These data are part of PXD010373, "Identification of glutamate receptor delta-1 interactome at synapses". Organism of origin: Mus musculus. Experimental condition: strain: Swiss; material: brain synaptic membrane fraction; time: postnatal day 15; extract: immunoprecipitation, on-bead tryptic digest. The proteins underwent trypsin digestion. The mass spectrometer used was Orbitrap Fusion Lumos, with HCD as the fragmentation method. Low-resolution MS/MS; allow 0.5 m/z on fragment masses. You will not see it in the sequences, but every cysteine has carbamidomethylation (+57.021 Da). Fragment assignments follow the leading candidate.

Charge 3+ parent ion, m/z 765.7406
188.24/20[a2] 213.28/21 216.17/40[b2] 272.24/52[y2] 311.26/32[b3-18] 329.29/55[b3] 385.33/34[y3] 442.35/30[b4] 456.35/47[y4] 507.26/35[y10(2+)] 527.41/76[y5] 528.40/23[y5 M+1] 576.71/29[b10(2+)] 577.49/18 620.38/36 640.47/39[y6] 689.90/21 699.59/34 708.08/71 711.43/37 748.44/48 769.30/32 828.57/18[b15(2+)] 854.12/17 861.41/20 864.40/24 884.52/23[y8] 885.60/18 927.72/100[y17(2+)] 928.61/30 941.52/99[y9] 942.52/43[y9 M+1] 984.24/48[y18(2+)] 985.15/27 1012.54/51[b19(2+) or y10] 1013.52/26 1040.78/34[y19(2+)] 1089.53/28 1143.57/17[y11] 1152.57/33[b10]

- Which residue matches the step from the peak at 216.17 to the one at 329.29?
  With a residue mass of 113.08, leucine or isoleucine (L/I) matches the gap of 113.12.

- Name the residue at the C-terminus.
  R = arginine.

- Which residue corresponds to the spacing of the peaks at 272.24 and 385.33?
  The residue matching the gap of 113.09 is leucine or isoleucine (L/I), residue mass 113.08.

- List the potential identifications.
  NTILPKDLQEMAGDEIAALPR
P(correct): 99%

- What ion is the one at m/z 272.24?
  The identity of the m/z 272.24 peak is y2: the last 2 residues (PR), charge 1+.

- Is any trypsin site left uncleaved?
  Uncut after K6; total 1.

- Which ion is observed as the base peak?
  Peak m/z 927.72 -> y17(2+): the last 17 residues (PKDLQEMAGDEIAALPR), charge 2+.